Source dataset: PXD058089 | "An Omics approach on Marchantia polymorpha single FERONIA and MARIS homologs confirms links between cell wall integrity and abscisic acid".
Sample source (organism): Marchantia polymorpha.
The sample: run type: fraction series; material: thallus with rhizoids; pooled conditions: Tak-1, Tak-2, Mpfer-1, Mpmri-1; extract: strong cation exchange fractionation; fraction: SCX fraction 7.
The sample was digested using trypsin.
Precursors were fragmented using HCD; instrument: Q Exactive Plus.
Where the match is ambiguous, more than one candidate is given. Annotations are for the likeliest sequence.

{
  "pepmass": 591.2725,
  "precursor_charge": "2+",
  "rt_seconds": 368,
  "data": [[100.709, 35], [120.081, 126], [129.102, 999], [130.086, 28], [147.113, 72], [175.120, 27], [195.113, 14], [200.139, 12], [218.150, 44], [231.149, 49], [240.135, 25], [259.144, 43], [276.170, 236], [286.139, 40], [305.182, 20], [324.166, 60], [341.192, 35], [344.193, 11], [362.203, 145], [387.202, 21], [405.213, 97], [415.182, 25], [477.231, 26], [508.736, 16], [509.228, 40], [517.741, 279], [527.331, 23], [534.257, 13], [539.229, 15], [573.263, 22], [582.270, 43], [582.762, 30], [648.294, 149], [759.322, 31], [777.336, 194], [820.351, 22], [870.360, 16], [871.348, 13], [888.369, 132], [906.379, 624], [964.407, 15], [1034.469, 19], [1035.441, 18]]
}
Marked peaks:
- y1, 147.11
- y2, 218.15
- y3, 305.18
- y4, 362.20
- y5, 477.23
- y7, 648.29
- y8, 777.34
- y9, 906.38
- y10, 1034.47
- y10++, 517.74
- b2, 276.17
- b3, 405.21
- b4, 534.26
- b7, 820.35
- b9, 964.41
- b10, 1035.44
- y1-H2O, 129.10
- y1-NH3, 130.09
- y2-H2O, 200.14
- y4-H2O, 344.19
- y8-H2O, 759.32
- y9-H2O, 888.37
- y10-H2O++, 508.74
- y10-NH3++, 509.23
- b2-NH3, 259.14
- b3-H2O, 387.20
- b5-H2O, 573.26
- prec-H2O++, 582.27
- prec-NH3++, 582.76
- imm. F, 120.08
Candidate: FKEEGNDGSAK
Posterior probability: 0.99
Elemental formula: C49H76N14O20
Calculated monoisotopic mass: 1180.5360 Da
Matched intensity: 90%
Protein: phosphopyruvate hydratase (AXG93_1783s1050, A0A176VF03)
Taxon: Marchantia polymorpha
Observed mass: 1180.530 Da